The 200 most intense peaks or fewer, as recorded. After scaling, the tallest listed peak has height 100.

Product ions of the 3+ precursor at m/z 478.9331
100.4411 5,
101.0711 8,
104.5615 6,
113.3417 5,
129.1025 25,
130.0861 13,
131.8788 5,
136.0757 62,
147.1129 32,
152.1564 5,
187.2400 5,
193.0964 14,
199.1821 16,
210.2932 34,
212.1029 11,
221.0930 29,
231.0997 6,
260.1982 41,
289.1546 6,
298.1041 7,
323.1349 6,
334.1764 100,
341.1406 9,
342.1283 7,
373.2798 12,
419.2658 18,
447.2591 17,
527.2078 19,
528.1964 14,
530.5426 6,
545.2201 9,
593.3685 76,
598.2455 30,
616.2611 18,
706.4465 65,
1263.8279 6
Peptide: QTEADAIIGYLLK [99%]
Modifications: none
Calculated mass: 1433.7766 Da
Bond coverage: 7 of 12
From protein: 2-dehydropantoate 2-reductase (panE, O34661)
Location: 256-268
Observed mass: 1433.777 Da
Order taken from the database: Q1-D5, G9-Y10
Marked peaks: [(147.1129, "y1"), (260.1982, "y2"), (373.2798, "y3"), (593.3685, "y5"), (706.4465, "y6"), (545.2201, "b5"), (616.2611, "b6"), (129.1025, "y1-H2O"), (130.0861, "y1-NH3"), (212.1029, "b2-H2O"), (341.1406, "b3-H2O"), (342.1283, "b3-NH3"), (527.2078, "b5-H2O"), (528.1964, "b5-NH3"), (598.2455, "b6-H2O"), (101.0711, "a1"), (193.0964, "internal GY-CO"), (221.0930, "internal GY"), (231.0997, "internal TE"), (334.1764, "internal IGY"), (447.2591, "internal IIGY"), (136.0757, "imm. Y")]

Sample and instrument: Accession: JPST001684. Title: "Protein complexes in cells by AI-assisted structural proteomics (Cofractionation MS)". Source species: Bacillus subtilis subsp. subtilis str. 168. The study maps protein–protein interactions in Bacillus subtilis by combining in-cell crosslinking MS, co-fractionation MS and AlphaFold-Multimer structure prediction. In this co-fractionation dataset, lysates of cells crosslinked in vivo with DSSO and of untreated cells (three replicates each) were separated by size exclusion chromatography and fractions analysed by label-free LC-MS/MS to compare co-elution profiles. Experimental condition: strain: 168. Enzyme used for proteolysis: trypsin. Acquired on Q Exactive.